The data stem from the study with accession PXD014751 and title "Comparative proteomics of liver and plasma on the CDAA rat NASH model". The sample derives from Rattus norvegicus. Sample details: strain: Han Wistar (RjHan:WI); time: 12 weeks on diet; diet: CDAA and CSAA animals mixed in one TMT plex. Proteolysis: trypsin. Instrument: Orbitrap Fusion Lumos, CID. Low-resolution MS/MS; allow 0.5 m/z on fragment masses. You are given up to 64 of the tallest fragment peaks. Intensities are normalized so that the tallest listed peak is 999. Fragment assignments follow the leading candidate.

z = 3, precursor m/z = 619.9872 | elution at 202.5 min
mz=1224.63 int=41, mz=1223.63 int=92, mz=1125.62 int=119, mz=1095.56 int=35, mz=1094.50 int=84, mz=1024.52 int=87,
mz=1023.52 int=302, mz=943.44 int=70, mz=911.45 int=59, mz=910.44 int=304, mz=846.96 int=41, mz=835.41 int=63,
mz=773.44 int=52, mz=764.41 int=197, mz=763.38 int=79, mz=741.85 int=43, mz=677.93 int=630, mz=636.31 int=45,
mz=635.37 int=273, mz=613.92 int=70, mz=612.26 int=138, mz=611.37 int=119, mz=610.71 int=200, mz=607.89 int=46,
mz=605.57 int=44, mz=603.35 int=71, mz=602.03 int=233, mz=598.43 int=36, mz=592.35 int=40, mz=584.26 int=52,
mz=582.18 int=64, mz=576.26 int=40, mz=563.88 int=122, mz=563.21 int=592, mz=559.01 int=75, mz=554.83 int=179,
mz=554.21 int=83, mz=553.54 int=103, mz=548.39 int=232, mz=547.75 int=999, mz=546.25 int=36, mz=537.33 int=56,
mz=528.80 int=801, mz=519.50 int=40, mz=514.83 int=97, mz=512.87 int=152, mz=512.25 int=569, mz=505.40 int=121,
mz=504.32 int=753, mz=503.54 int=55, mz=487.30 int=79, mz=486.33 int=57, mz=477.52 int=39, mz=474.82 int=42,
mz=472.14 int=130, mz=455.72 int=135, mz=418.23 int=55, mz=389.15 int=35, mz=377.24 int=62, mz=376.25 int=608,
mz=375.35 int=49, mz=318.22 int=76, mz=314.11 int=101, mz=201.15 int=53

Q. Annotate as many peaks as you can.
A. 376.25 [y1 +K[TMT6plex]], 504.32 [y2 +Q], 635.37 [y3 +M], 318.22 [y3^2], 764.41 [y4 +E], 835.41 [y5 +A], 418.23 [y5^2], 474.82 [y6^2 +L], 548.39 [y7^2 +F], 763.38 [b5], 910.44 [b6 +F], 455.72 [b6^2], 1023.52 [b7 +L], 512.25 [b7^2], 1094.50 [b8 +A], 547.75 [b8^2], 1223.63 [b9 +E], 612.26 [b9^2], 677.93 [b10^2 +M], 741.85 [b11^2 +Q], 486.33 [y2-H2O], 487.30 [y2-NH3], 603.35 [b9-H2O^2], 377.24 [y1+i], 505.40 [y2+i], 636.31 [y3+i], 911.45 [b6+i], 1024.52 [b7+i], 1224.63 [b9+i]

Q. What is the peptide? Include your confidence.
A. [TMT6plex]-DMTDAFLAEMQK[TMT6plex]
Match probability: 99%

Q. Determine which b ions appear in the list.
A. b5, b6, b7, b8, b9, b10 and b11.